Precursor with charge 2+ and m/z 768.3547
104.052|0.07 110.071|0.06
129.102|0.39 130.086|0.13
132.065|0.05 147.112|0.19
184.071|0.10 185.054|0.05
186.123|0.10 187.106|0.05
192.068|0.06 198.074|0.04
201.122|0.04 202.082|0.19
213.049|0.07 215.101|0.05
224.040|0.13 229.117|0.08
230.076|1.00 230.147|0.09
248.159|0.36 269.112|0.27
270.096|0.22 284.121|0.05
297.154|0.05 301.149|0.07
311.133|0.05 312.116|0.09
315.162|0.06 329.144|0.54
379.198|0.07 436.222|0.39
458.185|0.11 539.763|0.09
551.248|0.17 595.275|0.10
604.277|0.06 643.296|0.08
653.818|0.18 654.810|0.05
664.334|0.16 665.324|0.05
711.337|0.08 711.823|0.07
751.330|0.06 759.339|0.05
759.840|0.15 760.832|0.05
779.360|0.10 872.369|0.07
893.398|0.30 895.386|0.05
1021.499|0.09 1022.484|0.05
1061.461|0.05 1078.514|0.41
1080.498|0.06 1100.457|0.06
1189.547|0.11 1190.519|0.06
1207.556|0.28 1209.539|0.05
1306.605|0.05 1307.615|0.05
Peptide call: NDVEGKNDIDGMTK
Match confidence: 99%
Intensity explained: 81%
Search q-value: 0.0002
Observed mass: 1534.695 Da
Interpreted peaks: M immonium (104.05), y(1)-H2O (129.10), y(1)-NH3 (130.09), y(1) (147.11), internal-GK (186.12), internal-DV-CO (187.11), internal-VE-CO (201.12), a(2) (202.08), b(2)-NH3 (213.05), internal-DV (215.10), internal-VE (229.12), b(2) (230.08), y(2)-H2O (230.15), y(2) (248.16), internal-EGK-H2O (297.15), a(3) (301.15), b(3)-H2O (311.13), b(3)-NH3 (312.12), internal-EGK (315.16), b(3) (329.14), y(3) (379.20), y(4) (436.22), b(4) (458.19), y(10)^2+ (539.76), y(5) (551.25), y(11)-H2O^2+ (595.28), y(11)^2+ (604.28), b(6) (643.30), y(12)^2+ (653.82), y(6) (664.33), y(13)^2+ (711.34), precursor-H2O^2+ (759.34), precursor-NH3^2+ (759.84), y(7) (779.36), b(8) (872.37), y(8) (893.40), y(9) (1021.50), y(10) (1078.51), y(11)-H2O (1189.55), y(11)-NH3 (1190.52), y(11) (1207.56), y(12) (1306.61), y(12) iso1 (1307.62)

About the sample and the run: Digestion of the proteins employed trypsin. MS used: Q Exactive HF.